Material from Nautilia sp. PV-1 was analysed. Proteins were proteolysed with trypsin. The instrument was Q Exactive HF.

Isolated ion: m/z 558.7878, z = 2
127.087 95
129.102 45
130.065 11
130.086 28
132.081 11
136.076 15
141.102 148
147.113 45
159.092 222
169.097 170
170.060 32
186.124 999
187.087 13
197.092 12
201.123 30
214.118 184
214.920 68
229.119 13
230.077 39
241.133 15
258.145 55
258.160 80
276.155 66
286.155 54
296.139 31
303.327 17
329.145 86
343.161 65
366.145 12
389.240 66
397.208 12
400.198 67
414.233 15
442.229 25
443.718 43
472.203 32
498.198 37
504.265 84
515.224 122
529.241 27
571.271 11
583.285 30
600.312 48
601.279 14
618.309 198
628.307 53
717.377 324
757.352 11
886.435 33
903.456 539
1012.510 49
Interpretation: NVWVNDIEK, 0.99
Molecular formula: C50H77N13O16
Explained intensity: 79%
Backbone bonds with an ion: 7 of 8
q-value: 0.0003
Fragment assignments: {"186.124": "a2", "903.456": "y7", "717.377": "y6", "159.092": "imm. W", "618.309": "y5", "214.118": "b2", "515.224": "int WVND", "329.145": "int VND", "504.265": "y4", "258.160": "int VW-CO", "400.198": "b3", "276.155": "y2", "389.240": "y3", "343.161": "int NDI", "258.145": "y2-H2O", "286.155": "int VW", "147.113": "y1", "129.102": "y1-H2O", "443.718": "y7-NH3++", "230.077": "int ND", "886.435": "y7-NH3", "472.203": "int NDIE", "201.123": "int DI-CO", "130.086": "y1-NH3", "442.229": "int VNDI", "601.279": "y5-NH3", "229.119": "int DI", "197.092": "b2-NH3"}